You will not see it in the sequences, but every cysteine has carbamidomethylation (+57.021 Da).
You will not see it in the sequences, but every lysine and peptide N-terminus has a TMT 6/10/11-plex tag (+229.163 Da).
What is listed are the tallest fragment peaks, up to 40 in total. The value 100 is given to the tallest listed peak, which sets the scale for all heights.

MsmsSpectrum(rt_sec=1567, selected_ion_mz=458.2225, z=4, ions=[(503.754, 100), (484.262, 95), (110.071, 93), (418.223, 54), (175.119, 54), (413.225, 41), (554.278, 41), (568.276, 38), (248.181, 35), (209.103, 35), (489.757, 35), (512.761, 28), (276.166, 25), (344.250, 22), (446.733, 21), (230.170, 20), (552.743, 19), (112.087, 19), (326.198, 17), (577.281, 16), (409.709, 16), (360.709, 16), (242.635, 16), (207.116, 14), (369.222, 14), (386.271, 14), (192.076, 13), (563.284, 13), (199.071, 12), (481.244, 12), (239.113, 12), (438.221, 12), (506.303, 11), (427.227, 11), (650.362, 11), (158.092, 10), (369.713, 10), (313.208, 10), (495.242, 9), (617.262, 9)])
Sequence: RHQS[Phospho]DGNEIAHTR 0.99
Mods: phosphorylation on S4 | Formula: C68[13C]4H118N26[15N]O27P | Monoisotopic mass: 1828.8533 Da | Intensity explained: 70% | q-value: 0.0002 | From protein: Signal-induced proliferation-associated 1-like protein 1 (SIPA1L1, O43166) | Organism: Homo sapiens | Neutral mass: 1828.861 Da
Ions assigned: imm. H (110.071), imm. R-NH3 (112.087), y1-NH3 (158.092), y1 (175.119), y3²⁺ (207.116), int. AH (209.103), cleaved tag (230.170), int. HT (239.113), y4²⁺ (242.635), y2 (276.166), b3²⁺ (326.198), b4-H3PO4²⁺ (360.709), b1 (386.271), y3 (413.225), b5-H3PO4²⁺ (418.223), b6-H3PO4²⁺ (446.733), y4 (484.262), b7-H3PO4²⁺ (503.754), b2-NH3 (506.303), b7²⁺ (552.743), b8-H3PO4²⁺ (568.276), b8²⁺ (617.262)

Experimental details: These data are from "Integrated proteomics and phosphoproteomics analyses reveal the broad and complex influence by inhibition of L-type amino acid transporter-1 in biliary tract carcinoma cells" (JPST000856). The origin of the sample is Homo sapiens. Digestion was done with trypsin. Acquired on Q Exactive.